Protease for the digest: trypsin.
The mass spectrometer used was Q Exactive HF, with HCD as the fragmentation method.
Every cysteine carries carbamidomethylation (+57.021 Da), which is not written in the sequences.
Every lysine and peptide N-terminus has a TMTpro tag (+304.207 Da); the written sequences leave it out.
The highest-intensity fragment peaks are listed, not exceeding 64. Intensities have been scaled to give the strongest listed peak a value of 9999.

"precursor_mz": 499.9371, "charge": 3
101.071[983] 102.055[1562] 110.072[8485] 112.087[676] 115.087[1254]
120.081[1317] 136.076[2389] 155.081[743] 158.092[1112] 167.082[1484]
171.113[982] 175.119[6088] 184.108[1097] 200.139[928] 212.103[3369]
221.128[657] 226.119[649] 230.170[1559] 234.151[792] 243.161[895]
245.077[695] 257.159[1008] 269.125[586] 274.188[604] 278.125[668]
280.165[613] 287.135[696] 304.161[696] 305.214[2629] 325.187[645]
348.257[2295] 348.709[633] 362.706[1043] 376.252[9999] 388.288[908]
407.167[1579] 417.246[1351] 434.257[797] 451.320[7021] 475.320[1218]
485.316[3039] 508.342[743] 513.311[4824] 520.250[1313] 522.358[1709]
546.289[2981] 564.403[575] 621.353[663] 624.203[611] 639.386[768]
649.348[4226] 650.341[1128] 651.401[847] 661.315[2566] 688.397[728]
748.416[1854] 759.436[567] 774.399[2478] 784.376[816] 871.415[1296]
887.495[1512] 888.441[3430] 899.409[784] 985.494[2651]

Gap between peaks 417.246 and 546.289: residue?
Observed difference: 129.043. Matching residue: glutamate (E). Residue mass: 129.043.

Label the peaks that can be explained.
y1 +R at 175.119; y2 +E at 304.161; y3 +I at 417.246; y4 +E at 546.289; y5 +D at 661.315; y6 +L at 774.399; y7 +N at 888.441; y8 +P at 985.494; b1 +A at 376.252; b2 +H at 513.311; b2^2+ at 257.159; b4^2+ +PN at 362.706; y1-NH3 at 158.092; y2-NH3 at 287.135; y7-NH3 at 871.415; a1 at 348.257; a2 at 485.316; int PN-CO at 184.108; int PN at 212.103; int DE at 245.077; int PNL at 325.187; immonium E at 102.055; immonium H at 110.072; immonium R-NH3 at 112.087; tag ion at 305.214

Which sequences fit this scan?
AHPNLDEIER (confidence 99%)

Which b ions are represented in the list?
b1, b2 and b4.

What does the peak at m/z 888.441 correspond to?
The ion y7 gives the peak at m/z 888.441; it corresponds to the last 7 residues (NLDEIER), charge 1+.